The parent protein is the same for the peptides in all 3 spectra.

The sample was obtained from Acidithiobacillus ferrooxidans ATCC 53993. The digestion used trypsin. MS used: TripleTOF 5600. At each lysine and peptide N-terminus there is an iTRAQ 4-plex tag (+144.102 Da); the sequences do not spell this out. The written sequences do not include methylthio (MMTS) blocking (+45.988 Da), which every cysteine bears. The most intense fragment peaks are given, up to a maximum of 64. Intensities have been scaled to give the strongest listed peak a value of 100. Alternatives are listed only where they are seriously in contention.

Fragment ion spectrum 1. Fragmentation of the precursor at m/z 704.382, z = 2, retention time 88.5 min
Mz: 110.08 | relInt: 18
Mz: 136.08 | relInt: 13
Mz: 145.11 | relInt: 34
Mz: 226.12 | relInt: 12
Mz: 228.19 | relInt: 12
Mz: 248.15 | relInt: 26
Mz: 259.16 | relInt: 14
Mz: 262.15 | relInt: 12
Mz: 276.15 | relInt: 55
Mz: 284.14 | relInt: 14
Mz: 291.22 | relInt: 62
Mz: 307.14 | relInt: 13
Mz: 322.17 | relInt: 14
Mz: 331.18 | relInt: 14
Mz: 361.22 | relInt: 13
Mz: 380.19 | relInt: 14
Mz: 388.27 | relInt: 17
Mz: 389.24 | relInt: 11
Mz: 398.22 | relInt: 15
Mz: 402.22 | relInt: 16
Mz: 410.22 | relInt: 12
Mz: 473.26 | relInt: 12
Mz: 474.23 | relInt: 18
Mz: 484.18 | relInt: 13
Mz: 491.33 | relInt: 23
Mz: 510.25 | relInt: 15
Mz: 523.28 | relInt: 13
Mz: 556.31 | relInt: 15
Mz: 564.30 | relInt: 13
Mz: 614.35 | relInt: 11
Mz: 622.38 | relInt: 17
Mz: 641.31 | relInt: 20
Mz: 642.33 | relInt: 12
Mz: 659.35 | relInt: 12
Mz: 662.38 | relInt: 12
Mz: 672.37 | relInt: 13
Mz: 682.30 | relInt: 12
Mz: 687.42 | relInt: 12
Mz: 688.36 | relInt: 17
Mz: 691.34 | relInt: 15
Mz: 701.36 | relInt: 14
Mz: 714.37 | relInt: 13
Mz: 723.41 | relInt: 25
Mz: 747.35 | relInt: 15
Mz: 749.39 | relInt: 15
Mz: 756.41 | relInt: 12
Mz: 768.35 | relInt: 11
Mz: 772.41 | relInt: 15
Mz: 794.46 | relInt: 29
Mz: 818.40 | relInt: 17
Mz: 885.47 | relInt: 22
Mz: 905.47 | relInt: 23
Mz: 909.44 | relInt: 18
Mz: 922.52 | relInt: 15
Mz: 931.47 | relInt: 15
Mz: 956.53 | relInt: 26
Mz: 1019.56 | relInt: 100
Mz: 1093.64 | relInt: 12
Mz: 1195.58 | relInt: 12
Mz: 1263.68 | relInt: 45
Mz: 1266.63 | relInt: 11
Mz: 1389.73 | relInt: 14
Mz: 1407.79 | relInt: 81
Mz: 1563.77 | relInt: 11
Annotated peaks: y1 (291.22), y3 (491.33), y4 (622.38), y5 (723.41), y6 (794.46), y7 (922.52), y8 (1019.56), b1 (276.15), b2 (389.24), b4 (614.35), y7-NH3 (905.47), a1 (248.15), parent (1407.79)
Candidates, best first:
  MIPQATMSLK | 90%

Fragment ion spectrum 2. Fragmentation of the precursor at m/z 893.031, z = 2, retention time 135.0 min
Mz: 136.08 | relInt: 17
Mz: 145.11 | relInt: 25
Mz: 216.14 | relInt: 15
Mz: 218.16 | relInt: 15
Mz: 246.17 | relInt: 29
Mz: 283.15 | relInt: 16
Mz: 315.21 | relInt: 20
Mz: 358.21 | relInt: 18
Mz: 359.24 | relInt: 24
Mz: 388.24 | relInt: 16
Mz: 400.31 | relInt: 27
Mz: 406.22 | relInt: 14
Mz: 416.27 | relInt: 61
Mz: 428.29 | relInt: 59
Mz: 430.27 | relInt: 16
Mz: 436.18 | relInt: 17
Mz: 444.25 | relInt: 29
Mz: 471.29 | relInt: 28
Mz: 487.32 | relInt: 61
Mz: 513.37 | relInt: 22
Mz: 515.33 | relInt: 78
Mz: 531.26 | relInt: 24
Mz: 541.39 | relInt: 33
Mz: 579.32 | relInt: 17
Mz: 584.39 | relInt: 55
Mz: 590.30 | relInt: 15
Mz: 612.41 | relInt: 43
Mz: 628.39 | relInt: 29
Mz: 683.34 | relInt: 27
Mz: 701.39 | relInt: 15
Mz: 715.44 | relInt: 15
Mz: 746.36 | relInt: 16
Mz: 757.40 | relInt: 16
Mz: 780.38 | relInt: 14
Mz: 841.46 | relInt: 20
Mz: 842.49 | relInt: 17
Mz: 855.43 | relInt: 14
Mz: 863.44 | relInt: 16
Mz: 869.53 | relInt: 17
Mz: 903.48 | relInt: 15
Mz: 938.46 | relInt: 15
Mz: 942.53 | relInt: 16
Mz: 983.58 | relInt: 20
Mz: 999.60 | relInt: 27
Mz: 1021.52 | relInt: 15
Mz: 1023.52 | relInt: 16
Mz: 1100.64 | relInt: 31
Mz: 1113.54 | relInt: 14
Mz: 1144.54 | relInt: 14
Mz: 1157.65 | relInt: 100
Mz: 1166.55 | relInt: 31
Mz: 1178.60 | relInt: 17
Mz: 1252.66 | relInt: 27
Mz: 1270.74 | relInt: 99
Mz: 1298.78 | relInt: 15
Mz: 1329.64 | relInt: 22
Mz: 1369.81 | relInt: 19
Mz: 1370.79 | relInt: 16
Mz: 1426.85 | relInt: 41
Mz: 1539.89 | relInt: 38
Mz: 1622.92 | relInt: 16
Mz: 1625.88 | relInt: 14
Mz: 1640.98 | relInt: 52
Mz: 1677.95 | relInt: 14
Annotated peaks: y7 (715.44), y10 (999.60), y11 (1100.64), y12 (1157.65), y13 (1270.74), y14 (1369.81), b2 (359.24), b3 (416.27), b4 (515.33), b14 (1426.85), b15 (1539.89), a1 (218.16)
Candidates, best first:
  TLGVIGTGNIGSLVIAR | 99%

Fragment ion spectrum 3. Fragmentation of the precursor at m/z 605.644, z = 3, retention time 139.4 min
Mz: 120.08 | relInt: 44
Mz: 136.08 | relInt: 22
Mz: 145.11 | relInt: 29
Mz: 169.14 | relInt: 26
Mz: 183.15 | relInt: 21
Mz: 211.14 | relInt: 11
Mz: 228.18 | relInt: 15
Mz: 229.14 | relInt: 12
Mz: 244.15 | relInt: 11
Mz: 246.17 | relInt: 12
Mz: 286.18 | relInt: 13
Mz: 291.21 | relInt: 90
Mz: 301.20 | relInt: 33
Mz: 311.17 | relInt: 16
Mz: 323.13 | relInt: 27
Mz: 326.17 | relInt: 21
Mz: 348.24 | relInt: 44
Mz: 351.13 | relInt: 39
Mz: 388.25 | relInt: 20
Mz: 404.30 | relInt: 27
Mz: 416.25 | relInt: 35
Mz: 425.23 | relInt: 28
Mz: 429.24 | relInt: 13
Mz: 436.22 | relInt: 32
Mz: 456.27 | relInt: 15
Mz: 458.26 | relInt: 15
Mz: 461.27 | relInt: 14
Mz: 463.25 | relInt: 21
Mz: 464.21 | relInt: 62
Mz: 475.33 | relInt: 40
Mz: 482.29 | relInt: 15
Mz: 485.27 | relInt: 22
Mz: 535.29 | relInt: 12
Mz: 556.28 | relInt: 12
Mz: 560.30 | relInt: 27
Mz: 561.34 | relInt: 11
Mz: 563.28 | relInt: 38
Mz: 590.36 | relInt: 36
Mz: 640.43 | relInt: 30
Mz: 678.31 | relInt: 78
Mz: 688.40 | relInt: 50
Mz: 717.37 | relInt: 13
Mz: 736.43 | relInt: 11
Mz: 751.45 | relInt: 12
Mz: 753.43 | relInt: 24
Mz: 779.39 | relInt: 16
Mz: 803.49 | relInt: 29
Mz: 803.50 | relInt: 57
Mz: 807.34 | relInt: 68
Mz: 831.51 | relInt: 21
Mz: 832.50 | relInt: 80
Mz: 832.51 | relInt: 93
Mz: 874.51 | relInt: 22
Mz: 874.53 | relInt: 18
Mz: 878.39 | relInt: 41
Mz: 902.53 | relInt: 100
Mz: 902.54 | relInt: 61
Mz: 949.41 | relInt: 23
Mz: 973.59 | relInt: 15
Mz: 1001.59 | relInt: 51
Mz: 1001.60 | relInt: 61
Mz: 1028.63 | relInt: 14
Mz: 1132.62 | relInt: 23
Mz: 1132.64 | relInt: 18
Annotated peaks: y1 (291.21), y2 (404.30), y3 (475.33), y4 (590.36), y5 (753.43), b2 (351.13), b3 (464.21), b4 (563.28), b5 (678.31), b6 (807.34), b7 (878.39), b8 (949.41), a2 (323.13), a3 (436.22), imm Y (136.08), cleaved tag (145.11)
Candidates, best first:
  GCIVDEAALYDALK | 99%

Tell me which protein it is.
D-3-phosphoglycerate dehydrogenase (DN052_02495, A0A2W1K4Z2).

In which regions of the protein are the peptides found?
MIPQATMSLK (115-124), TLGVIGTGNIGSLVIAR (142-158), GCIVDEAALYDALK (232-245).

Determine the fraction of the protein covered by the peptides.
8% of the protein: 41 of 527 residues.